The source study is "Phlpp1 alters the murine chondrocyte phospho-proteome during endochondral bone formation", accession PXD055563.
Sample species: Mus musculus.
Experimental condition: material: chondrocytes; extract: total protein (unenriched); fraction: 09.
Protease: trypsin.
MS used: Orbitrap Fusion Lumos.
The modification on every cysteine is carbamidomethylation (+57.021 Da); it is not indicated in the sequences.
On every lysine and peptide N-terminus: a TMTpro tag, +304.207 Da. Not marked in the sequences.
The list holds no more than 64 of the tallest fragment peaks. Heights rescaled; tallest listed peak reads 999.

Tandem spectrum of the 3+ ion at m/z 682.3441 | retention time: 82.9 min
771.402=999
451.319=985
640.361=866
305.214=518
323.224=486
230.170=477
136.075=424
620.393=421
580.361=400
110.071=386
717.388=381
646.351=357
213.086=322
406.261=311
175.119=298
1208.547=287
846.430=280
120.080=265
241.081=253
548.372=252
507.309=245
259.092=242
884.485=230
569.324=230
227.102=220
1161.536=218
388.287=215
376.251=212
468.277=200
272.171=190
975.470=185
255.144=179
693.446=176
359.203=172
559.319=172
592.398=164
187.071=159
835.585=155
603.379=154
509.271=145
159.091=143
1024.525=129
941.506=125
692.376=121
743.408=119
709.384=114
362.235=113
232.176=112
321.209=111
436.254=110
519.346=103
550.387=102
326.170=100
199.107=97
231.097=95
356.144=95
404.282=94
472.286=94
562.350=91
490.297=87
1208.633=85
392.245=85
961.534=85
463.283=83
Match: YTAMLGEEEASSISPR (firm, 99%)
Mods: only the fixed ones
Formula: C81[13C]7H142N20[15N]2O31S
Calculated monoisotopic mass: 2044.0108 Da
Share of listed intensity explained: 41%
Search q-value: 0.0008
Species: Mus musculus
Precursor neutral mass: 2044.010 Da
Residues whose order the peaks leave open: none
Matched peaks:
- Y immonium, 136.075
- y1, 175.119
- y2-NH3, 255.144
- y2, 272.171
- cleaved tag, 305.214
- y3, 359.203
- b1, 468.277
- y4, 472.286
- y5, 559.319
- b2, 569.324
- b3, 640.361
- y6, 646.351
- y7, 717.388
- a4, 743.408
- b4, 771.402
- y8, 846.430
- b5, 884.485
- b6, 941.506
- y9, 975.470
- y11, 1161.536